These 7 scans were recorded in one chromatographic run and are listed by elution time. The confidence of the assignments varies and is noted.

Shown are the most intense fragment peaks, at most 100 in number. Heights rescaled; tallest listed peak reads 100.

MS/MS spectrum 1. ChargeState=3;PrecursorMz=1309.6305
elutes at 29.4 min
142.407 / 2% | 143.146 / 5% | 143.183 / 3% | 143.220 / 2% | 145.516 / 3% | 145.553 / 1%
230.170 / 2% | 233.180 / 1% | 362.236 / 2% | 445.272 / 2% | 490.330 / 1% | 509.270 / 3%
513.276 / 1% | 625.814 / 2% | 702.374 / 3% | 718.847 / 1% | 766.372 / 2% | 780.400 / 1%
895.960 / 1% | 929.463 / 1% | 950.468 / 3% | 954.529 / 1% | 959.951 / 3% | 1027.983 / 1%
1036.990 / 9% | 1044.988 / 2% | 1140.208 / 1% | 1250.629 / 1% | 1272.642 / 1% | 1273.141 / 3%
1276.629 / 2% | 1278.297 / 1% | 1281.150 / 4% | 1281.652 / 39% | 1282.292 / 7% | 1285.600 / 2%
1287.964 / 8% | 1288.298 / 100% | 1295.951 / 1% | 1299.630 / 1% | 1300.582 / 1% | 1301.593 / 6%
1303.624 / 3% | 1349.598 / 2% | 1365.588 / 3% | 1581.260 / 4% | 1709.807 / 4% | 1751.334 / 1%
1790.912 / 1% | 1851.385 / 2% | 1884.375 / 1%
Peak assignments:
362.236,b1
445.272,b2-CH4SO
509.270,b2
513.276,y5
625.814,y13^2
702.374,b5-CH4SO
718.847,y15^2
766.372,b5
780.400,y8
929.463,b8-CH4SO
950.468,y10
959.951,y20^2
1027.983,y22-H2O^2
1036.990,y22^2
1140.208,y34^3
1250.629,y13
1272.642,y24-H2O^2
1273.141,y24-NH3^2
1281.652,y24^2
1288.298,precursor-CH4SO^3
1301.593,b12-CH4SO
1303.624,precursor-H2O^3
1365.588,b12
1581.260,y31^2
1709.807,y34^2
1790.912,b14-CH4SO
Assignment: (tmtpro)-GM(ox)P(ox)GSP(ox)GGP(ox)GSDGK(tmtpro)PGPP(ox)GSQGESGRP(ox)GPP(ox)GPSGPR - very low, 35%

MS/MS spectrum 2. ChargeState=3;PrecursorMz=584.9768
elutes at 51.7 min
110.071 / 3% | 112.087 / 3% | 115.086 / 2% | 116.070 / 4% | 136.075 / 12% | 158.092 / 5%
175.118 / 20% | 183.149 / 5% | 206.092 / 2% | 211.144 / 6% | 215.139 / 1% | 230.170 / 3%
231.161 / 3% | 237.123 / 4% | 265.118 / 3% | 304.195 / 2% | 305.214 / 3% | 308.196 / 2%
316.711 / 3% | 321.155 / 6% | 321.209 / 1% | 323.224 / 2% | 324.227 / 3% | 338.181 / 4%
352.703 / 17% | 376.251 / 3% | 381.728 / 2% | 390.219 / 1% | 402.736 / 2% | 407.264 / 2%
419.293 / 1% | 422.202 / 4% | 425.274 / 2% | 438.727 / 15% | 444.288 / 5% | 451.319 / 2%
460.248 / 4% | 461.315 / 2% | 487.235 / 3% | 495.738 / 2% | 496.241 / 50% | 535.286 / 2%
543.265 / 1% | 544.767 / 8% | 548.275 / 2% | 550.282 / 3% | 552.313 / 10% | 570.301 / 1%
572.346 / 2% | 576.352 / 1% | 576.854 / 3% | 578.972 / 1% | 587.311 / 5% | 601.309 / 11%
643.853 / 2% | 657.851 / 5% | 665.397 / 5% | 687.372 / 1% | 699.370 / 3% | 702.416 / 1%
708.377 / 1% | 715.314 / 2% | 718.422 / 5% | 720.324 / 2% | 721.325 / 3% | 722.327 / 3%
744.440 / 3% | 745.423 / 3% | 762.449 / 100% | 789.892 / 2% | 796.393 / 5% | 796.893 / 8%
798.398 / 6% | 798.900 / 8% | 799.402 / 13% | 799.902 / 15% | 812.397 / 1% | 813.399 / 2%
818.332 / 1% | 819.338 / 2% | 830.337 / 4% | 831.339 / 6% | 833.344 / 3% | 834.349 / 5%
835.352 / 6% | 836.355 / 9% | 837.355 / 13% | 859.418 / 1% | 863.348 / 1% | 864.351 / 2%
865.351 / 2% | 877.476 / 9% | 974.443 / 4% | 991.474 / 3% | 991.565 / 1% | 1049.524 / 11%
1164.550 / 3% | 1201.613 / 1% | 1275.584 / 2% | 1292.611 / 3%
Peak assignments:
112.087,imm. R-NH3
136.075,imm. Y
158.092,y1-NH3
175.118,y1
183.149,internal-PL-CO
211.144,internal-PL
215.139,internal-LT
231.161,b1^2
237.123,internal-TY-CO
265.118,internal-TY
305.214,whole tag
321.155,y2-NH3
324.227,internal-PLL
338.181,y2
352.703,b3^2
381.728,y6^2
422.202,y3-NH3
425.274,internal-PLLT
438.727,b5^2
461.315,b1
487.235,b6-H2O^2
496.241,b6^2
535.286,y4-NH3
544.767,b7^2
552.313,y4
572.346,b2-NH3
578.972,precursor-H2O^3
601.309,b8^2
657.851,b9^2
665.397,y5
687.372,b3-NH3
699.370,b10-H2O^2
708.377,b10^2
744.440,y6-H2O
745.423,y6-NH3
762.449,y6
859.418,b5-NH3
877.476,y7
974.443,b6-NH3
991.474,b6
1049.524,y9
1164.550,y10
1201.613,b8
1275.584,y11-NH3
1292.611,y11
Assignment: (tmtpro)-RQN(deam)GDDPLLTYR - very high, 99%
Formula: C69[13C]7H122N20[15N]2O25 | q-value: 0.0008

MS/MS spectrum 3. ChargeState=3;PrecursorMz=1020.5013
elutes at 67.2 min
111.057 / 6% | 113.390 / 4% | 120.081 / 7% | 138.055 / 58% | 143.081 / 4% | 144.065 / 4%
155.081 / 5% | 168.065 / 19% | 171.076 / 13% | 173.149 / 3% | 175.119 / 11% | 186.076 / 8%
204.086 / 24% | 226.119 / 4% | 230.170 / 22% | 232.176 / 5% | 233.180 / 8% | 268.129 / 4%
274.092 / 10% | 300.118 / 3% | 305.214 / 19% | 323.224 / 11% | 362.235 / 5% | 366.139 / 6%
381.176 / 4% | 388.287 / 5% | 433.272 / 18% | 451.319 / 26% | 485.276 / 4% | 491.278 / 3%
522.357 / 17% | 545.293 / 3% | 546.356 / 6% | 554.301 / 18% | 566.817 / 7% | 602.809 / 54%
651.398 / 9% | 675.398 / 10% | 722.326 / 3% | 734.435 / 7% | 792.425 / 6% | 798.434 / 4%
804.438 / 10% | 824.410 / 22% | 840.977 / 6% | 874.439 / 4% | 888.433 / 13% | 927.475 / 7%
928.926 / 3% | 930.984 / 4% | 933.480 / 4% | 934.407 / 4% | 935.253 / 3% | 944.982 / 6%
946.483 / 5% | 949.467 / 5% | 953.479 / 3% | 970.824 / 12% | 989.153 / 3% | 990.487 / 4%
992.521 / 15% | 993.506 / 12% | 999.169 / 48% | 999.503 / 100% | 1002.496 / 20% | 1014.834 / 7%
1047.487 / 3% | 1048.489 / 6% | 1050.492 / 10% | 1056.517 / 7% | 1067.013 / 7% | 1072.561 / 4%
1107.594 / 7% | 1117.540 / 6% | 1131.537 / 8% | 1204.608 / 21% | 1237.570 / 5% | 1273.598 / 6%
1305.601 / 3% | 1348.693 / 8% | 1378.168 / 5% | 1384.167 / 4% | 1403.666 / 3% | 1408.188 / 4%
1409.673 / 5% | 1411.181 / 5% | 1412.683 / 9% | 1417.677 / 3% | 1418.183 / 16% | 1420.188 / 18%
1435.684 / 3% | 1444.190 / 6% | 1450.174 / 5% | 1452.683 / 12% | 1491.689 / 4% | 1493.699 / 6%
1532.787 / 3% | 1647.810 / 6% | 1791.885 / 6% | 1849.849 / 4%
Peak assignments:
305.214,whole tag
433.272,b1
451.319,y1
522.357,y2
545.293,b6^2
546.356,b2
602.809,b7^2
651.398,y3
675.398,b3
734.435,y4-CH4SO
798.434,y4
804.438,b4
824.410,b11^2
888.433,b12^2
927.475,y5
933.480,b5
944.982,b13^2
992.521,y6-CH4SO
999.169,precursor-CH4SO^3
999.503,precursor-CH4SO^3 isotope
1002.496,b14^2
1014.834,precursor-NH3^3
1056.517,y6
1067.013,b15^2
1072.561,b6-NH3
1131.537,b16^2
1204.608,b7
1305.601,y19-NH3^2
1348.693,y9-CH4SO
1412.683,y9
1532.787,b10
1647.810,b11
1791.885,y13-CH4SO
Assignment: (tmtpro)-QLEEERN(deam)SLQDQLDEEM(ox)EAK(tmtpro) - very high, 99%
Formula: C114[13C]14H209N29[15N]4O50S | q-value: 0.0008

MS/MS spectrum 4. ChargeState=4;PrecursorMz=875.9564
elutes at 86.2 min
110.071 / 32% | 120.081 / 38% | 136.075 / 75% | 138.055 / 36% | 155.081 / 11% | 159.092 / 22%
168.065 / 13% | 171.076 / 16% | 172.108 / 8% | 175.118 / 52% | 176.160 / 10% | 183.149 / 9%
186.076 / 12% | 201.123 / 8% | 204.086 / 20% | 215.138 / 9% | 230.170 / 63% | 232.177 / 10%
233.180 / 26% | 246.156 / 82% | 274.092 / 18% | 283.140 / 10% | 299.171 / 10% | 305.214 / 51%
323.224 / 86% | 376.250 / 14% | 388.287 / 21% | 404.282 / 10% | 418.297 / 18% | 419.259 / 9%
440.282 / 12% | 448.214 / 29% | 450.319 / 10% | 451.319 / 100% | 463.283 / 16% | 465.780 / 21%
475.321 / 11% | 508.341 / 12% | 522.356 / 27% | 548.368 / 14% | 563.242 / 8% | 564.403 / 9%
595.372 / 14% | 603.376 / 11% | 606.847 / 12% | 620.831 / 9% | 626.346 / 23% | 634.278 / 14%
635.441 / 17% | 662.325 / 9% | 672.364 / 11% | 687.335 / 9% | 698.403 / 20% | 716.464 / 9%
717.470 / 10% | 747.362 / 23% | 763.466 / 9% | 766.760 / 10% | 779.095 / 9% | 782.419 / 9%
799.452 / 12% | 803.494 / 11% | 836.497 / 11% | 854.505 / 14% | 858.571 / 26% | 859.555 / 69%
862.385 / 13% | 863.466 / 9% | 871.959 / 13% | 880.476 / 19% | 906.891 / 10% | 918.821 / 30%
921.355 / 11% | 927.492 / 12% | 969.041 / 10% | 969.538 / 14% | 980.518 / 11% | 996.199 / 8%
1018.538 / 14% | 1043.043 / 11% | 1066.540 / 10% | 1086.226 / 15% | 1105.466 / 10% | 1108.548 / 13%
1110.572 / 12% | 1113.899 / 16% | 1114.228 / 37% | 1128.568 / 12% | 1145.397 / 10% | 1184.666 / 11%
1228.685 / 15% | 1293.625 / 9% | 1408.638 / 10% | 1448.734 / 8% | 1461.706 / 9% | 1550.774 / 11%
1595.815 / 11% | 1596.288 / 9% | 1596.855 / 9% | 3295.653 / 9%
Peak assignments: none made
Assignment: unidentified

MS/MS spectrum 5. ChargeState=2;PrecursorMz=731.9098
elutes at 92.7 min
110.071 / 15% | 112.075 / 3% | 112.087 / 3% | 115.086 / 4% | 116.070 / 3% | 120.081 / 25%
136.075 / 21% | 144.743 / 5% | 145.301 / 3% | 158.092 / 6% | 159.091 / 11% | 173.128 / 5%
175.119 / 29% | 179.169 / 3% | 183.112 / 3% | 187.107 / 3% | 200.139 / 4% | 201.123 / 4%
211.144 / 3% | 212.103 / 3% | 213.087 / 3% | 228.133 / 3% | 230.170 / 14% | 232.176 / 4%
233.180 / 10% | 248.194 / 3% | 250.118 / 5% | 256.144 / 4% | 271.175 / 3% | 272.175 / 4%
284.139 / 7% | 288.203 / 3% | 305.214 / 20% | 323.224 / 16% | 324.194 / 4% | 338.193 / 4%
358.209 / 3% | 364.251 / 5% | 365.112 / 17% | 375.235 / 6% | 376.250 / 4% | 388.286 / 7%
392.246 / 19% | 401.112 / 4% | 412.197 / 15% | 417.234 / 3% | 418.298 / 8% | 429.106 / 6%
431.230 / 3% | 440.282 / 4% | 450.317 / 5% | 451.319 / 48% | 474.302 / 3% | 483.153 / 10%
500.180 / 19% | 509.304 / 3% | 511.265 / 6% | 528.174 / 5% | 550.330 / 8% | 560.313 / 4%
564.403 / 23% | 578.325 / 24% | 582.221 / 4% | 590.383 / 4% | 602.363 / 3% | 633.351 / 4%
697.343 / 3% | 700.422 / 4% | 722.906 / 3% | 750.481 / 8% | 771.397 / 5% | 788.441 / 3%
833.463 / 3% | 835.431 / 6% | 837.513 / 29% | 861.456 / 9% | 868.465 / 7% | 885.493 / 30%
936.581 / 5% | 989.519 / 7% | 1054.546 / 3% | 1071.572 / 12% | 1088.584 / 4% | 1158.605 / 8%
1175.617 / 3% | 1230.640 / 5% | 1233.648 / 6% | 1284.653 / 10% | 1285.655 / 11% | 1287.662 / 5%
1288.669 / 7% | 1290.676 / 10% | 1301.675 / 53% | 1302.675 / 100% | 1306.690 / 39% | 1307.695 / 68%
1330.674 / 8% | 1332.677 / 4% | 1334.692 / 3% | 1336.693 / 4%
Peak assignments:
112.087,imm. R-NH3
158.092,y1-NH3
159.091,imm. W
175.119,y1
271.175,y2-NH3
288.203,y2
305.214,whole tag
358.209,y3-NH3
364.251,a1
375.235,y3
392.246,b1
412.197,internal-PWQ
474.302,y4
511.265,internal-PWQV
550.330,a2
560.313,b2-H2O
578.325,b2
602.363,y5
722.906,precursor-H2O^2
788.441,y6
833.463,a4
861.456,b4
868.465,y7-NH3
885.493,y7
989.519,b5
1054.546,y8-NH3
1071.572,y8
1088.584,b6
1175.617,b7
Assignment: (tmtpro)-SWPWQVSLR - very high, 99%
Formula: C63[13C]7H104N16[15N]2O16 | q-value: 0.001

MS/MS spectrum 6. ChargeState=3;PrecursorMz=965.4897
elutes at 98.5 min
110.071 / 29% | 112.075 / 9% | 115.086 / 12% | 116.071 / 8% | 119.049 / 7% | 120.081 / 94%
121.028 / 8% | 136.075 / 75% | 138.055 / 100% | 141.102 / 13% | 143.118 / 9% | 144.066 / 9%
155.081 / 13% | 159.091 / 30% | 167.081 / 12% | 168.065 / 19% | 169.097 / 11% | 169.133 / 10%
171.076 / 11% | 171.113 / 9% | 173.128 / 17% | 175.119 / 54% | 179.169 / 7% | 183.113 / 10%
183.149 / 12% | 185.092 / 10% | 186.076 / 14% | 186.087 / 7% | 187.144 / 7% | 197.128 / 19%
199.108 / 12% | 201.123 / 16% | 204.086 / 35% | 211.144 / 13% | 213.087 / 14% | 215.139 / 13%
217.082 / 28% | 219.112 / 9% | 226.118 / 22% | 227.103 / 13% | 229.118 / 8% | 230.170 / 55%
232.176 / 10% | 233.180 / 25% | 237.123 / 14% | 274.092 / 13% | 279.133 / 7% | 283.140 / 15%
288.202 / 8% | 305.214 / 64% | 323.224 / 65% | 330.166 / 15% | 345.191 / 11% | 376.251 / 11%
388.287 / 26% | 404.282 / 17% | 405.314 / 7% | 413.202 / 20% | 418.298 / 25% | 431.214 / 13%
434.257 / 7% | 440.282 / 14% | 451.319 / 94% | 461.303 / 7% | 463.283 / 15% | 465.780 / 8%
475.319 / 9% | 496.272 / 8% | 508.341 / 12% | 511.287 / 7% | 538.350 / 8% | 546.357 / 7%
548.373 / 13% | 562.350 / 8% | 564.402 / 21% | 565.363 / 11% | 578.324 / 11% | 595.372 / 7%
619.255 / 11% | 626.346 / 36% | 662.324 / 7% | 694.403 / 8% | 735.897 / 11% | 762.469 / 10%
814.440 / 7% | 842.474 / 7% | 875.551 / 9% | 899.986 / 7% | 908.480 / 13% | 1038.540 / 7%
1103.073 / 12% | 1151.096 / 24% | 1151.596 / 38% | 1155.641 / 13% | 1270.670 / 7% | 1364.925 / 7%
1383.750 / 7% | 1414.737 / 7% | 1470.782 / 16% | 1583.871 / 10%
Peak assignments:
120.081,imm. F
136.075,imm. Y
175.119,y1
217.082,b2
226.118,internal-PAG
283.140,y4^2
305.214,whole tag
330.166,b3
413.202,b4-H2O
431.214,b4
578.324,y7^2
619.255,internal-PAGFMD
735.897,y10^2
762.469,internal-IDK(tmtpro)T
1038.540,y15^2
1151.096,y18^2
1151.596,y18^2 isotope
1155.641,y7
1270.670,y8
1383.750,y9
1470.782,y10
1583.871,y11
Assignment: TDITYPAGFMDVISIDK(tmtpro)TGENFR - very high, 99%
Formula: C123[13C]7H201N29[15N]2O41S | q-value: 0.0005

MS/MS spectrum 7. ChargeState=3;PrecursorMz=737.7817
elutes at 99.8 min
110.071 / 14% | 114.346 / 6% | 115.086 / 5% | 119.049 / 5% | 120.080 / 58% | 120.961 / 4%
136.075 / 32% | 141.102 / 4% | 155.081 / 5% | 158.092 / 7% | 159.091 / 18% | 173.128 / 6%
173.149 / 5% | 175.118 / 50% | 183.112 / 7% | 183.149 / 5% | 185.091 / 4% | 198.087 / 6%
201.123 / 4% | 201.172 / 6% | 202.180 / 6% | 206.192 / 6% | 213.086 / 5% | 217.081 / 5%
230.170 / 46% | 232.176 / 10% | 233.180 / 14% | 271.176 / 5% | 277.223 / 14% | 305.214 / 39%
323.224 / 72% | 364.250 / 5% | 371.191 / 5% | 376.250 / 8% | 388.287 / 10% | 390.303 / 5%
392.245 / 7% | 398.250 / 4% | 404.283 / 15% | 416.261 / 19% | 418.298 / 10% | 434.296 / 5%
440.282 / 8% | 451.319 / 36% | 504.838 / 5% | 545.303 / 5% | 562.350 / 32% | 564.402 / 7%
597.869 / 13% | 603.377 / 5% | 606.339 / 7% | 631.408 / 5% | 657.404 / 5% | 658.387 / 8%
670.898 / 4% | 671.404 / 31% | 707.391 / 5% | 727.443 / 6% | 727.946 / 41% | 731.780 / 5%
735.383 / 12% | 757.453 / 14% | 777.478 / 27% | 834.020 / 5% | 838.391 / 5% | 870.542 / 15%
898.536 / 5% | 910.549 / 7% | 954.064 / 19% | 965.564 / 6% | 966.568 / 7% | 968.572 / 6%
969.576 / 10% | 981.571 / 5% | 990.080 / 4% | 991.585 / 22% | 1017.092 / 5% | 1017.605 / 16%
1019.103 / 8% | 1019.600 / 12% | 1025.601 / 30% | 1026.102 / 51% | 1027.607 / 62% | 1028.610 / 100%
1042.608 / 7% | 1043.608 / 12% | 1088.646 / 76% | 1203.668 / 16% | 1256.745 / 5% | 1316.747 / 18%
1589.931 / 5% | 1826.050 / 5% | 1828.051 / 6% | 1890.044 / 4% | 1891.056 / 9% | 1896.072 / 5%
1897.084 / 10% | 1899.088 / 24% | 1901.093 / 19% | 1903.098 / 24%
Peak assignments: none made
Assignment: none found

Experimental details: The specimen is from Homo sapiens. Protein digestion was performed with trypsin. The fragmentation method was HCD, and the measurements were made on Orbitrap Exploris 480.